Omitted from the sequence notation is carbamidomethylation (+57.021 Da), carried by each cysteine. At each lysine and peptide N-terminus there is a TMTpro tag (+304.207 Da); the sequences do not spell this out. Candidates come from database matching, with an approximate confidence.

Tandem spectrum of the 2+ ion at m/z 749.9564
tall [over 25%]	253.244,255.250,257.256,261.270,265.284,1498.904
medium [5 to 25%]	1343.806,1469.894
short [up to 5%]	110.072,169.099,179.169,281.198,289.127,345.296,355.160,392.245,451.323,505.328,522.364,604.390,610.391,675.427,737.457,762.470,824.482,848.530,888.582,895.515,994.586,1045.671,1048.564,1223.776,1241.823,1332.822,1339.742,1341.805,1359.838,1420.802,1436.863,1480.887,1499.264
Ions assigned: 451.323 is y1 | 522.364 is y2 | 737.457 is y5 | 824.482 is y6 | 895.515 is y7 | 994.586 is y8 | 392.245 is b1 | 505.328 is b2 | 604.390 is b3 | 675.427 is b4 | 762.470 is b5 | 1498.904 is precursor
Rank 1: SLVASGGTAK [very likely]
PTMs: only the fixed ones
Molecular formula: C53[13C]14H117N13[15N]4O20
Precursor mass error: -2.0 ppm
Cleavages seen: 7 of 9
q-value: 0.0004
Taxon: Cricetulus griseus
Neutral mass: 1497.898 Da
Peptide ends: one end was not made by the enzyme

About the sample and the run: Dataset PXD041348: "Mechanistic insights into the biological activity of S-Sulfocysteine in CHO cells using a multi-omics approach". Species: Cricetulus griseus. Recorded for this sample: run type: fraction series; strain: CHO-K1 GS; material: cells; extract: tryptic peptides, high pH reversed-phase fraction; fraction: fraction 4. Enzymatic digestion was performed using trypsin. Spectra from timsTOF Pro.